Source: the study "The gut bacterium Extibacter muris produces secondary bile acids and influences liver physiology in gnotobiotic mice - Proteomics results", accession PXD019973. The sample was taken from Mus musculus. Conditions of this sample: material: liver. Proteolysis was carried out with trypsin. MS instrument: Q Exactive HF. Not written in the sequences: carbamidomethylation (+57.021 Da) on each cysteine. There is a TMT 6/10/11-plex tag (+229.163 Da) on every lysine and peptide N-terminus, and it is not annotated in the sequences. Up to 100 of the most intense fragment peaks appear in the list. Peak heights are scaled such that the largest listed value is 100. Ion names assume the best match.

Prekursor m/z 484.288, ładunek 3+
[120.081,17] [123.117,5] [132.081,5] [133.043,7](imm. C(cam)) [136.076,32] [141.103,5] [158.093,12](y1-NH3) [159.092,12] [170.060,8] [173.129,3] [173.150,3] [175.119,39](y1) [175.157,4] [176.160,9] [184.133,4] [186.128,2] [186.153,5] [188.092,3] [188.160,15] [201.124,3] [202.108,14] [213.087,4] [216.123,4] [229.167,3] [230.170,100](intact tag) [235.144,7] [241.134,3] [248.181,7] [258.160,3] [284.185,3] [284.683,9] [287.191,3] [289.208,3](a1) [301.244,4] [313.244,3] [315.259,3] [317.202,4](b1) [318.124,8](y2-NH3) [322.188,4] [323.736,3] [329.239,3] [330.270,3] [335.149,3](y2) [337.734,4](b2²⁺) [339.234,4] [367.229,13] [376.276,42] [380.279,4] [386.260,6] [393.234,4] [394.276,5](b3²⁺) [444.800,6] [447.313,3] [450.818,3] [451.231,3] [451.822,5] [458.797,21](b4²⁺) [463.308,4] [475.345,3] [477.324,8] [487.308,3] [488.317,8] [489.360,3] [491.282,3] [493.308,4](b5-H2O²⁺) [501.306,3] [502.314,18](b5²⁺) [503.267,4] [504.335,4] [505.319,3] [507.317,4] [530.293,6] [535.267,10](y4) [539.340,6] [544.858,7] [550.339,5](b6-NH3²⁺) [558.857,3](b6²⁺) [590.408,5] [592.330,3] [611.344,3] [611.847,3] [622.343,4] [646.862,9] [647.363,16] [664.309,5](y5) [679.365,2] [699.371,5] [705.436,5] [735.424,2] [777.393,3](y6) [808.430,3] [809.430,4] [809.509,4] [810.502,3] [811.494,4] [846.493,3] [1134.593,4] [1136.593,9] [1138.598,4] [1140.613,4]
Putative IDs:
1. SKLESLCR, probability 0.99
Elemental formula: C56[13C]8H113N15[15N]2O18S | Share of listed intensity explained: 35% | Backbone bonds with an ion: 7 of 7